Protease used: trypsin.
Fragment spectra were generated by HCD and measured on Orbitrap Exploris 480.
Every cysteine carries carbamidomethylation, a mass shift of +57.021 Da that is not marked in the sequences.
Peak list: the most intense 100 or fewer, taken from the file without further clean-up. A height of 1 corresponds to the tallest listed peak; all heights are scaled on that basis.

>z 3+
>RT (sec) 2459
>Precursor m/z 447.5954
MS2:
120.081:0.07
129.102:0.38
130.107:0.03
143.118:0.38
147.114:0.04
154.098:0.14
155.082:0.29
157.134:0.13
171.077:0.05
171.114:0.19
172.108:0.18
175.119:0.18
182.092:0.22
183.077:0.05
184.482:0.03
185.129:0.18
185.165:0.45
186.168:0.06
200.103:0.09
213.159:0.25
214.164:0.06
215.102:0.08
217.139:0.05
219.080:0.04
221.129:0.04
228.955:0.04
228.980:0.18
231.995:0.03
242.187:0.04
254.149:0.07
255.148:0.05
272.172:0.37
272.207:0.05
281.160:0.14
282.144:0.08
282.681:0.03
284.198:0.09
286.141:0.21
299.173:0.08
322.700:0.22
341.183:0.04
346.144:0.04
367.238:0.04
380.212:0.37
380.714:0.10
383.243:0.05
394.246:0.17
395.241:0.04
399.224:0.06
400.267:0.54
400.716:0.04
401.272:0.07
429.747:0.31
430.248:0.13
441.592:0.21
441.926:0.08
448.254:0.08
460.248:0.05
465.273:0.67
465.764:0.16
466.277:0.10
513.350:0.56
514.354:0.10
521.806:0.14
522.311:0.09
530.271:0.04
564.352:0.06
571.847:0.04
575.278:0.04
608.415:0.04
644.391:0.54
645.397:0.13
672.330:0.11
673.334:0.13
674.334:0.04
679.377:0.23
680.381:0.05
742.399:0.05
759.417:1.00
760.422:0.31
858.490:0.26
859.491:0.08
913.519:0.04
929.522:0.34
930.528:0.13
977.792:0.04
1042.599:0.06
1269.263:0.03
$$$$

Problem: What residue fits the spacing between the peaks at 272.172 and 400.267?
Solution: A gap of 128.095 fits lysine (K), residue mass 128.095.

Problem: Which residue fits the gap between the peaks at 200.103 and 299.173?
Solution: Here the gap is 99.070, a match for valine (V) with its residue mass of 99.068.

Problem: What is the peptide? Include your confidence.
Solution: QAVIAVDMIKPR
Conf.: 0.99

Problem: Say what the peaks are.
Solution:
  143.118 internal AV-28
  157.134 internal IA-28
  171.114 internal AV
  172.108 a2
  175.119 y1
  182.092 b2-18
  183.077 b2-17
  185.129 internal IA
  185.165 internal VI-28
  186.168 internal VI-28 isotope
  200.103 b2
  213.159 internal VI
  214.164 internal VI isotope
  215.102 internal VD
  242.187 internal IK
  255.148 y2-17
  272.172 y2
  281.160 b3-18
  282.144 b3-17
  284.198 internal AVI
  286.141 internal AVD
  299.173 b3
  322.700 y5^2
  346.144 internal VDM
  380.212 y6^2
  380.714 y6^2 isotope
  383.243 y3-17
  394.246 b4-18
  399.224 internal IAVD
  400.267 y3
  401.272 y3 isotope
  429.747 y7^2
  430.248 y7^2 isotope
  441.592 precursor-18^3
  441.926 precursor-18^3 isotope
  513.350 y4
  514.354 y4 isotope
  521.806 y9^2
  522.311 y9^2 isotope
  564.352 b6-18
  644.391 y5
  645.397 y5 isotope
  679.377 b7-18
  680.381 b7-18 isotope
  742.399 y6-17
  759.417 y6
  760.422 y6 isotope
  858.490 y7
  859.491 y7 isotope
  929.522 y8
  930.528 y8 isotope
  1042.599 y9

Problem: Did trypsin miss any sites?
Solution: There are none.

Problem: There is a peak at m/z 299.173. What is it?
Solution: The peak at m/z 299.173 is the ion b3, which here means the first 3 residues (QAV), charge 1+.